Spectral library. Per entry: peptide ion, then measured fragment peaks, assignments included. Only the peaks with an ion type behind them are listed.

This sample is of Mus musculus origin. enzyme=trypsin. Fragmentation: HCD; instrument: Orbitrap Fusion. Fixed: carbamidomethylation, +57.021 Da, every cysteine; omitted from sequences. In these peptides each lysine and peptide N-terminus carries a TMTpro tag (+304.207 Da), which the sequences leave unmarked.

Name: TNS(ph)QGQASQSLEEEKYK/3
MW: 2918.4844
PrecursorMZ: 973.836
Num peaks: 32
305.215 20 whole tag
406.262 16 b1
451.320 31 y1
520.305 18 b2
523.847 10 y3++
588.369 9 y4++
589.326 18 b3-H3PO4
614.383 24 y2
652.890 8 y5++
717.389 17 b4-H3PO4
773.953 5 y7++
817.466 13 y8++
902.470 10 b6-H3PO4
925.010 10 y10++
941.177 100 parent-H3PO4+++
960.533 8 y11++
967.835 10 parent-H2O+++
1000.444 7 b6
1046.689 10 y3
1053.072 8 y13++
1060.537 5 b8-H3PO4
1071.483 5 b7
1104.570 6 b15-H3PO4++
1117.104 5 y14++
1151.614 5 y15-H3PO4++
1175.730 8 y4
1186.111 5 b16-H3PO4++
1188.595 6 b9-H3PO4
1304.768 6 y5
1433.813 7 y6
1633.930 6 y8
1634.930 7 y8 iso1
Confidence: almost certain, 99%